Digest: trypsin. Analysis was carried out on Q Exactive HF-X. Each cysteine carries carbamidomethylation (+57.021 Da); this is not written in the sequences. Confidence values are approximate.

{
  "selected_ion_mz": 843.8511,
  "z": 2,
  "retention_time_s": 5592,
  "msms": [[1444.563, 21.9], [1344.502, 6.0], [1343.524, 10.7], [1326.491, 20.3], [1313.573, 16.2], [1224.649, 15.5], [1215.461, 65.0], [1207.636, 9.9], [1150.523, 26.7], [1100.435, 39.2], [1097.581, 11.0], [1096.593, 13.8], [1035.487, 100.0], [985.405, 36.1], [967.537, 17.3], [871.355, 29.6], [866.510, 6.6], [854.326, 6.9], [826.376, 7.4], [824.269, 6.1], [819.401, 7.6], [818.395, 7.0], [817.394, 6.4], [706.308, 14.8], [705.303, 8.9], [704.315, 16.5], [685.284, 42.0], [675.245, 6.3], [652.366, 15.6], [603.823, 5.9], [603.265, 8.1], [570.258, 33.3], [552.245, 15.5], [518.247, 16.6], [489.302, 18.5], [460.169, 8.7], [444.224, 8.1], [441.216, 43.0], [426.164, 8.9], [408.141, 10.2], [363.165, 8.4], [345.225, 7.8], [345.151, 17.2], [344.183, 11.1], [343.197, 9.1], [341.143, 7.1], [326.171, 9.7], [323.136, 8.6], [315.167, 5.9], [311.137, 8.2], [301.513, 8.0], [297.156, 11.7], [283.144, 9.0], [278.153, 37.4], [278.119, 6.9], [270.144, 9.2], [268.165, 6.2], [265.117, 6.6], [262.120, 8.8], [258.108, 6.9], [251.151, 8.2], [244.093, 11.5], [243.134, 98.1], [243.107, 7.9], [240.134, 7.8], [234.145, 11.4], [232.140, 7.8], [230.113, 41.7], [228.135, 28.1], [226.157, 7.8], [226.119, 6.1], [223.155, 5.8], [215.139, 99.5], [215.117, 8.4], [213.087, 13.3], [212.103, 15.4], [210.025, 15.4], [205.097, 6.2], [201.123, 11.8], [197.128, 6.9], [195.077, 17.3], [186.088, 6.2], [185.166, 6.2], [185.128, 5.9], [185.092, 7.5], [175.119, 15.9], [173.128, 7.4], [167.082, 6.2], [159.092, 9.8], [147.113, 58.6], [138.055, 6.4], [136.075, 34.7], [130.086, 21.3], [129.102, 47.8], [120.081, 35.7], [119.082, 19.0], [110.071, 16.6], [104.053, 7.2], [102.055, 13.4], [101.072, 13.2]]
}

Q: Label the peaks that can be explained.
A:
* 101.072 = imm. Q
* 102.055 = imm. E
* 104.053 = imm. M
* 129.102 = y(1)-18
* 130.086 = y(1)-17
* 136.075 = imm. Y
* 147.113 = y(1)
* 159.092 = imm. W
* 212.103 = int(TQ-18)
* 215.139 = a(2)
* 230.113 = int(TQ)
* 243.134 = b(2)
* 244.093 = int(QD)
* 278.153 = y(2)
* 326.171 = b(3)-18
* 344.183 = b(3)
* 408.141 = int(DEY)
* 441.216 = y(3)
* 460.169 = int(TQDD)
* 552.245 = y(4)-18
* 570.258 = y(4)
* 685.284 = y(5)
* 985.405 = y(7)
* 1100.435 = y(8)
* 1215.461 = y(9)
* 1326.491 = y(10)-17
* 1343.524 = y(10)
* 1444.563 = y(11)

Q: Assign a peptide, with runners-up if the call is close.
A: LETQDDNWDEYMK (0.99)

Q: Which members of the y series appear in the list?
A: y1, y2, y3, y4, y5, y7, y8, y9, y10 and y11.